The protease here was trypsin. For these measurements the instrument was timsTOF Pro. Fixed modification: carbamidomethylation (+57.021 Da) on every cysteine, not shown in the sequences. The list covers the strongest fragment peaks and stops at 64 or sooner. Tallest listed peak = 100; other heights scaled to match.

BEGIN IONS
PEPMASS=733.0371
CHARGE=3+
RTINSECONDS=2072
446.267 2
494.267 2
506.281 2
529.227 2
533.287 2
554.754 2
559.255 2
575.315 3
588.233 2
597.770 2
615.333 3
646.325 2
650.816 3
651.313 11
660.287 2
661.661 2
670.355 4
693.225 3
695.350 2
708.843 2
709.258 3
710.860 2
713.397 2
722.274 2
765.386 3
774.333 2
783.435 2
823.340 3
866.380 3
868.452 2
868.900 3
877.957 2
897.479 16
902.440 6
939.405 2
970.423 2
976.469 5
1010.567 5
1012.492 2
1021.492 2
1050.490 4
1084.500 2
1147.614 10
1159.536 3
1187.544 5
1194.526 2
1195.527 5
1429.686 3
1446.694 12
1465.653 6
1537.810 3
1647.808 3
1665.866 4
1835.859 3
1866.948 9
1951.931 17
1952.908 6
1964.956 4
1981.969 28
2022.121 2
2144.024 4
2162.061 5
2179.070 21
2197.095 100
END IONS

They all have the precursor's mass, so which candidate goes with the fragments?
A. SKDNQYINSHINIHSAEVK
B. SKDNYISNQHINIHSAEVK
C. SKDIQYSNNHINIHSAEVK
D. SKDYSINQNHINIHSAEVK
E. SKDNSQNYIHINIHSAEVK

E

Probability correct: 99%
Identified fragments: 446.267 -> y4, 533.287 -> y5, 670.355 -> y6, 783.435 -> y7, 897.479 -> y8, 1010.567 -> y9, 1147.614 -> y10, 1537.810 -> y13, 1665.866 -> y14, 1866.948 -> y16, 1981.969 -> y17, 660.287 -> b6, 774.333 -> b7, 1050.490 -> b9, 1187.544 -> b10, 650.816 -> b11^2, 1951.931 -> b17, 976.469 -> b17^2, 868.452 -> y15-NH3^2, 1964.956 -> y17-NH3, 1647.808 -> b14-NH3, 2197.095 -> precursor